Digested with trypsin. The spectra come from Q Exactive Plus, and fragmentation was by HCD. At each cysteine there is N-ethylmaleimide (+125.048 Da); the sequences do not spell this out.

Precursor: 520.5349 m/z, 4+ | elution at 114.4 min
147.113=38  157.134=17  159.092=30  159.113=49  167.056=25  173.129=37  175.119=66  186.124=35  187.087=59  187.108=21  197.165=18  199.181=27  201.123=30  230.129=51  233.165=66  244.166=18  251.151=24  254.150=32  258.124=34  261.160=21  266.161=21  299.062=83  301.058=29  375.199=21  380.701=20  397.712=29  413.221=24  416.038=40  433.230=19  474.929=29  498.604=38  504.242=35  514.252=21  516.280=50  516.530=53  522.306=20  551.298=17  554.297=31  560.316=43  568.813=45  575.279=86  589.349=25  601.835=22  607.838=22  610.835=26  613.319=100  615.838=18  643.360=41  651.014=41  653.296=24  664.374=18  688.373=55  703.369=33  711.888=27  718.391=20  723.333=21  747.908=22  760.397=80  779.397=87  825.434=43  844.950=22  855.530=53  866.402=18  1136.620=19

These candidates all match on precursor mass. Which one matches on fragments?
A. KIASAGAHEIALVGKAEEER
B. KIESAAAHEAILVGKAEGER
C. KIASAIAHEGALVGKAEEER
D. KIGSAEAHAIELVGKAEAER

Pick D, KIGSAEAHAIELVGKAEAER.

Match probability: 99%
Matched peaks: y(18) 3+ 613.319; y(5) 575.279; y(7) 760.397; y(1) 175.119; p-NH3 4+ 13C 516.530; p-NH3 4+ 516.280; y(12) 2+ 643.360; y(19) 3+ 651.014; y(14) 3+ 498.604; y(4) 504.242; y(6) 703.369; b(11) 2+ 554.297; b(8) 2+ 397.712; y(13) 3+ 474.929; y(13) 2+ 711.888; b(12) 2+ 610.835; y(11) 2+ 607.838; b(12)-H2O 2+ 601.835; y(3) 375.199; y(7) 2+ 380.701; b(9) 2+ 433.230; y(10) 2+ 551.298